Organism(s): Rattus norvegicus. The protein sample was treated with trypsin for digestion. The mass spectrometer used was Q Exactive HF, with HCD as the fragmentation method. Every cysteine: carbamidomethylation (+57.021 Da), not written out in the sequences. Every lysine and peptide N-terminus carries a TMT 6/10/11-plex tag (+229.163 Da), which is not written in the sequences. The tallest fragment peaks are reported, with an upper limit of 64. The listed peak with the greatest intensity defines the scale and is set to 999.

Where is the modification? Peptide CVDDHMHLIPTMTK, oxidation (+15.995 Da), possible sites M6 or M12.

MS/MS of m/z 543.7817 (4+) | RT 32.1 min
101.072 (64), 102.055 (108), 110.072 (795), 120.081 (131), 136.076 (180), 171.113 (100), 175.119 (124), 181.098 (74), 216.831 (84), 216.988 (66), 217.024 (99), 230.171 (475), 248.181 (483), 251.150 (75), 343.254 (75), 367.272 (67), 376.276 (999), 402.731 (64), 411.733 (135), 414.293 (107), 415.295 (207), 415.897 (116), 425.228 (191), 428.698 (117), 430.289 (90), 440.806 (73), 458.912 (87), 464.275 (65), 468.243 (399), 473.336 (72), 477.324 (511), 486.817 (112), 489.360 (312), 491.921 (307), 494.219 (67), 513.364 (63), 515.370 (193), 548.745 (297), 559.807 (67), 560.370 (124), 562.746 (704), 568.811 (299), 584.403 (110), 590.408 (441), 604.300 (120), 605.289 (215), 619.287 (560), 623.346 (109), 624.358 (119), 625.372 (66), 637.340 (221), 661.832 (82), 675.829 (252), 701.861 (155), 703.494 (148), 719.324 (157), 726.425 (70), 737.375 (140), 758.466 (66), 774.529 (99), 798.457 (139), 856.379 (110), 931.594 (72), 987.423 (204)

With the modification at M12, the peptide reads CVDDHMHLIPTM[+15.9949]TK. The signal assigned to b7 2+ at 562.746, b8 2+ at 619.287 and b9 2+ at 675.829 is compatible with M12 and not with M6.

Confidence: near certain
Interpreted peaks: 376.276 [y1 +K] | 477.324 [y2 +T] | 624.358 [y3 +M[+15.9949]] | 411.733 [y5 2+ +PT] | 604.300 [b3 +CVD] | 719.324 [b4 +D] | 856.379 [b5 +H] | 428.698 [b5 2+] | 987.423 [b6 +M] | 494.219 [b6 2+] | 562.746 [b7 2+ +H] | 619.287 [b8 2+ +L] | 675.829 [b9 2+ +I] | 758.466 [y5-CH4SO] | 402.731 [y5-H2O 2+] | 110.072 [immonium H] | 230.171 [intact tag]